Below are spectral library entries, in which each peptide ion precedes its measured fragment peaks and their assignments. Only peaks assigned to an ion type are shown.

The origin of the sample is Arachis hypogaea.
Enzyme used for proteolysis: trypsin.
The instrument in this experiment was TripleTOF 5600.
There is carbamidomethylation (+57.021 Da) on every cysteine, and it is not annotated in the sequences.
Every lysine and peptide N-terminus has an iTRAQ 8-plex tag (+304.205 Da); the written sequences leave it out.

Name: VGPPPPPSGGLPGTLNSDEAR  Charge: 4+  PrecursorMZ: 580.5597
175.118	10	y1
246.152	6	y2
268.165	6	int(GLP)
305.211	13	intact tag
375.195	6	y3
404.277	10	b1
461.299	100	b2
558.346	17	b3
577.248	7	y5
655.396	11	b4
691.298	20	y6
1041.495	6	y10-H2O
1059.495	7	y10
1567.761	7	y16
How sure: 0.99

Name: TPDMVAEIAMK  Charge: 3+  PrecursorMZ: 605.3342
102.054	6	Imm-E
104.053	7	Imm-M
201.085	18	int(AE)
213.087	11	int(PD)
305.209	23	intact tag
406.257	61	b1
451.314	42	y1
582.359	24	y2
600.321	7	b3-H2O
618.337	87	b3
653.387	30	y3
749.378	100	b4
830.434	6	b5-H2O
848.449	22	b5
919.474	10	b6
1048.546	21	b7
How sure: 0.99

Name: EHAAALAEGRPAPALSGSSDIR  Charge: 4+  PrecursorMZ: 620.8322
110.069	87	Imm-H
169.098	13	int(PA)
175.118	35	y1
288.203	100	y2
406.257	11	a1
434.262	73	b1
543.327	11	a2
549.292	11	b8^2
571.308	86	b2
614.354	12	a3
634.314	10	y6
642.349	33	b3
713.384	31	b4
784.426	12	b5
792.425	9	y16^2
1170.631	21	y12
1618.893	10	a14
1646.897	12	b14
1696.875	17	y17
1767.909	19	y18
How sure: 0.99